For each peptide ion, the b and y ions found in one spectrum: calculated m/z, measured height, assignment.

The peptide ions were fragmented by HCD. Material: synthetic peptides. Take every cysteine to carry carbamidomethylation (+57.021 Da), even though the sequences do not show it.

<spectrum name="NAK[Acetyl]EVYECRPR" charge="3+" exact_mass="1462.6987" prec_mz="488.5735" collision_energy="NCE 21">
<m_z>639.817 554.764 675.335 490.243 186.087 356.193 440.708 294.655 359.177 485.235 584.304</m_z>
<i>100 77 23 17 12 12 9 5 2 2 1</i>
<ann>"y9(2+)" "y8(2+)" "y10(2+)" "y7(2+)" "b2" "b3" "y6(2+)" "y4(2+)" "y5(2+)" "b4" "b5"</ann>
</spectrum>

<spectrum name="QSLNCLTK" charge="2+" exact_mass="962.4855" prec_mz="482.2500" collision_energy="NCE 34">
<m_z>635.318 248.160 147.113 521.275 748.402 835.434 361.245 216.098 443.225 817.387 374.705 329.182</m_z>
<i>100 76 56 51 40 30 23 9 7 6 5 2</i>
<ann>"y5" "y2" "y1" "y4" "y6" "y7" "y3" "b2" "b4" "b7" "y6(2+)" "b3"</ann>
</spectrum>

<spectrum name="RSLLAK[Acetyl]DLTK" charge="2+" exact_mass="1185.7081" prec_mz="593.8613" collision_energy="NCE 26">
<m_z>826.478 939.562 1040.610 248.160 147.113 520.809 361.245 711.451 413.743 541.346 470.309 476.271 717.414 1030.614 356.229 357.224 646.377</m_z>
<i>100 54 53 47 36 35 34 20 16 14 13 12 5 5 4 3 3</i>
<ann>"b7" "b8" "b9" "y2" "y1" "b9(2+)" "y3" "b6" "b7(2+)" "b5" "b4" "y4" "y6" "y9" "b6(2+)" "b3" "y5"</ann>
</spectrum>

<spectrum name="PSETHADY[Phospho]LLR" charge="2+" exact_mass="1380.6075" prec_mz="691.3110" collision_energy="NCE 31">
<m_z>830.381 642.785 967.440 534.747 484.223 759.344 1068.487 644.317 175.119 552.241 599.269 314.135 185.092 415.182 738.305 623.278 1284.562 1094.419 288.203 1207.503 401.287 491.171 1197.530 981.335 547.713 604.255</m_z>
<i>100 87 64 45 44 38 34 30 28 23 22 21 17 17 13 11 10 8 7 7 5 5 5 4 3 2</i>
<ann>"y6" "y10(2+)" "y7" "y8(2+)" "y7(2+)" "y5" "y8" "y4" "y1" "b5" "y9(2+)" "b3" "b2" "b4" "b7" "b6" "y10" "b9" "y2" "b10" "y3" "b8(2+)" "y9" "b8" "b9(2+)" "b10(2+)"</ann>
</spectrum>

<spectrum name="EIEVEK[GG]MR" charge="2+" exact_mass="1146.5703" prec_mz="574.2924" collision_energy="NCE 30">
<m_z>905.451 677.340 776.408 548.297 175.119 243.134 306.159 372.177 388.708 453.229</m_z>
<i>100 87 79 39 22 22 17 16 11 8</i>
<ann>"y6" "y4" "y5" "y3" "y1" "b2" "y2" "b3" "y5(2+)" "y6(2+)"</ann>
</spectrum>